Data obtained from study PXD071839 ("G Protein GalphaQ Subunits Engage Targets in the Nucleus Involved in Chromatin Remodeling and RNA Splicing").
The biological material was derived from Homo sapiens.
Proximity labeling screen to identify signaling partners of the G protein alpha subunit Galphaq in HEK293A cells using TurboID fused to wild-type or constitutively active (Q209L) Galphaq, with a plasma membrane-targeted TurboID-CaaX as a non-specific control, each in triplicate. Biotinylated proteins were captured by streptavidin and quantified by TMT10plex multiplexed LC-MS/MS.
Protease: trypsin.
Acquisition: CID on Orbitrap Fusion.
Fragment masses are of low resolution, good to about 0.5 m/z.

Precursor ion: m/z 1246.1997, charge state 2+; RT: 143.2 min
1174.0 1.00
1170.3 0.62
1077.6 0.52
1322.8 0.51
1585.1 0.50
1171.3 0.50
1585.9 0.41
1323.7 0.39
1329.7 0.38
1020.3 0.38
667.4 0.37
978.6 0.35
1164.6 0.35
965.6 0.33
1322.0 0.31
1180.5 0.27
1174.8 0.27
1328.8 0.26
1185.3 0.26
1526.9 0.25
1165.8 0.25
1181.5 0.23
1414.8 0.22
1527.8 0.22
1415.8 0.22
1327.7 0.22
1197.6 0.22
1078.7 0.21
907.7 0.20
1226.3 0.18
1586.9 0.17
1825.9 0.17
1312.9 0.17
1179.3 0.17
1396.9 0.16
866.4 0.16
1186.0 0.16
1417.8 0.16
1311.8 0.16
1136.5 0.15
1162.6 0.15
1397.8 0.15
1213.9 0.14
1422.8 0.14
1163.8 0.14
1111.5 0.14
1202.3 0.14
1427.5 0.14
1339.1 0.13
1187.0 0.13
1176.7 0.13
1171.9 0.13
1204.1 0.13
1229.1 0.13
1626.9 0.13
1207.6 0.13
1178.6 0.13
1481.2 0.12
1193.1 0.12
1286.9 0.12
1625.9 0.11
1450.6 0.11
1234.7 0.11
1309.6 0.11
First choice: [+304.2071]-FLATEVSQFSPSLISEK[+304.2071] [very likely]
Mods: a TMTpro tag on the N-terminus and a TMTpro tag on K17
Chemical formula: C102[13C]14H185N21[15N]4O34
Backbone bonds with an ion: 6 of 16
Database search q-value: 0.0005
Source protein: Metal transporter CNNM4 (CNNM4, Q6P4Q7)
Protein positions: 557-573
Taxon: Homo sapiens
Measured neutral mass: 2490.385 Da
Order not fixed by the main ion series: F1-E5, S7-Q8, P11-I14, S15-K17
Fragment assignments: 667.4 is y3, 1077.6 is y7, 1164.6 is y8, 1311.8 is y9, 1526.9 is y11, 1625.9 is y12, 866.4 is b5, 965.6 is b6, 1180.5 is b8, 1327.7 is b9, 1414.8 is b10, 1422.8 is y10-NH3, 1162.6 is b8-H2O, 1309.6 is b9-H2O, 1078.7 is y7 isotope, 1165.8 is y8 isotope, 1181.5 is b8 isotope, 1415.8 is b10 isotope, 1527.8 is y11 isotope, 1626.9 is y12 isotope